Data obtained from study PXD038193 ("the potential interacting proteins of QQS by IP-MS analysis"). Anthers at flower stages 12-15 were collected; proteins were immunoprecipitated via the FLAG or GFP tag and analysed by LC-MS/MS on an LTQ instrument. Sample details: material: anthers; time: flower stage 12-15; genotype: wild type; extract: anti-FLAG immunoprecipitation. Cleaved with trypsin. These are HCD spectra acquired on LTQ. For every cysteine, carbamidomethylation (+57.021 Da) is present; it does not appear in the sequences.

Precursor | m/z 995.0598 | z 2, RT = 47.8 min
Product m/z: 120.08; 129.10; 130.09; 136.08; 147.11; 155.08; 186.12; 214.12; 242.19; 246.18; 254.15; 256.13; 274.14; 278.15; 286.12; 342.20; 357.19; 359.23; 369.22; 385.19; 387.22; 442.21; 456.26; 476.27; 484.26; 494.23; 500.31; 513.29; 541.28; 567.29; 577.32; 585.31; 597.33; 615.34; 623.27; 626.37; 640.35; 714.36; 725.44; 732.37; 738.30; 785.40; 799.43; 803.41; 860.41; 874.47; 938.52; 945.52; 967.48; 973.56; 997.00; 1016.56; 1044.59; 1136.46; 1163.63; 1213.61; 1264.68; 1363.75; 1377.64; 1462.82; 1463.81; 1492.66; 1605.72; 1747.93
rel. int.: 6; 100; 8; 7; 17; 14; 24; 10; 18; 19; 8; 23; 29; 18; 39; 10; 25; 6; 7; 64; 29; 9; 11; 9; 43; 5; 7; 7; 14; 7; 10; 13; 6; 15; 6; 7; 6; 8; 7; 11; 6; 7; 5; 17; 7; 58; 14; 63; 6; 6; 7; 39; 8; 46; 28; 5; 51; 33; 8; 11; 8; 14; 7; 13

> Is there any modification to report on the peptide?
The answer is no.

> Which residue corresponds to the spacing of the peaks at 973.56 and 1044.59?
The step is 71.03; alanine (A) has residue mass 71.04 and matches it.

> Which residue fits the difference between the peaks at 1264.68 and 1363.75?
Measured gap 99.07 versus residue mass 99.07: a match to valine (V).

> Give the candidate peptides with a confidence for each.
IKPGMVVTFAPTGLTTEVK
Confidence: 99%

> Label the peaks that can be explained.
147.11 → y_1
246.18 → y_2
476.27 → y_4
577.32 → y_5
945.52 → y_9
1016.56 → y_10
1163.63 → y_11
1264.68 → y_12
1363.75 → y_13
1462.82 → y_14
1747.93 → y_17
874.47 → y_17++
938.52 → y_18++
242.19 → b_2
626.37 → b_6
725.44 → b_7
973.56 → b_9
1044.59 → b_10
129.10 → y_1-H2O
130.09 → y_1-NH3
256.13 → PTG internal
286.12 → PGM internal
385.19 → PGMV internal
484.26 → PGMVV internal
585.31 → PGMVVT internal
120.08 → immonium F

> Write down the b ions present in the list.
b2, b6, b7, b9 and b10.

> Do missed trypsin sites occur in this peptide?
Missed sites: 0.